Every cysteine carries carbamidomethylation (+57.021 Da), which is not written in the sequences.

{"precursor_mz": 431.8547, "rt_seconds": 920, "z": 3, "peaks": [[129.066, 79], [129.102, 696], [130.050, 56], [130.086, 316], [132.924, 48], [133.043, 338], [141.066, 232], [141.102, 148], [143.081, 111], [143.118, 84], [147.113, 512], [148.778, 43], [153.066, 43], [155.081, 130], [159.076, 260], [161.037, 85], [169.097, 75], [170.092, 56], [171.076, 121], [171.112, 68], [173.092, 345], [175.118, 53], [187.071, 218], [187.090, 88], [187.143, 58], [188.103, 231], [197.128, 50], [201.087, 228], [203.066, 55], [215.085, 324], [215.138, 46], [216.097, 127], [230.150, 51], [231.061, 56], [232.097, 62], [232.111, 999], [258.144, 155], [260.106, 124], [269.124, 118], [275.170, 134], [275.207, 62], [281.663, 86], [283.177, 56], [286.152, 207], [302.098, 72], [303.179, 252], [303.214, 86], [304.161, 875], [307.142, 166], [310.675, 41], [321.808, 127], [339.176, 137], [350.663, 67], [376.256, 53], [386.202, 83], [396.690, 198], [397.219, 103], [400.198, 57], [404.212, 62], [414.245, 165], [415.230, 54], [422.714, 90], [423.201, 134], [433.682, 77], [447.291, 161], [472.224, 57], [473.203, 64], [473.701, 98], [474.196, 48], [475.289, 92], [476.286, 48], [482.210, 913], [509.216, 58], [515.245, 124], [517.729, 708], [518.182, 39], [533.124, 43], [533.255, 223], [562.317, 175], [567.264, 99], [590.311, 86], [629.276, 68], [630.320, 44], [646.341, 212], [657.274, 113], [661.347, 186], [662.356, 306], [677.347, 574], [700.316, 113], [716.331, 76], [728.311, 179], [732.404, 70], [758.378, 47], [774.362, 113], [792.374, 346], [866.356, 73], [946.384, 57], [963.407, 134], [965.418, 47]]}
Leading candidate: CVAPNRCECK
Estimated confidence: near certain, 99%
Mods: only the fixed ones | Molecular formula: C49H84N18O17S3 | Calculated monoisotopic mass: 1292.5424 Da | Error: -0.1 ppm | Share of listed intensity explained: 35% | Source protein: Uncharacterized protein LOC113507720 (LOC113507720, A0A7E5WZZ0) | Residues: 199-208 | Organism: Trichoplusia ni | Measured neutral mass: 1292.542 Da
Assignments:
147.113: y1
307.142: y2
866.356: y6
433.682: y6²⁺
963.407: y7
482.210: y7²⁺
321.808: y7³⁺
517.729: y8²⁺
567.264: y9²⁺
260.106: b2
129.102: y1-H2O
130.086: y1-NH3
946.384: y7-NH3
473.203: y7-H2O²⁺
473.701: y7-NH3²⁺
509.216: y8-NH3²⁺
133.043: a1
232.111: a2
657.274: internal PNRCE

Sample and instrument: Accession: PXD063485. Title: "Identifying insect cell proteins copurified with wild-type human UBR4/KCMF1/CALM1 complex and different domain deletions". Sample source (organism): Trichoplusia ni. The digestion used trypsin. Acquired on Orbitrap Exploris 480 with HCD.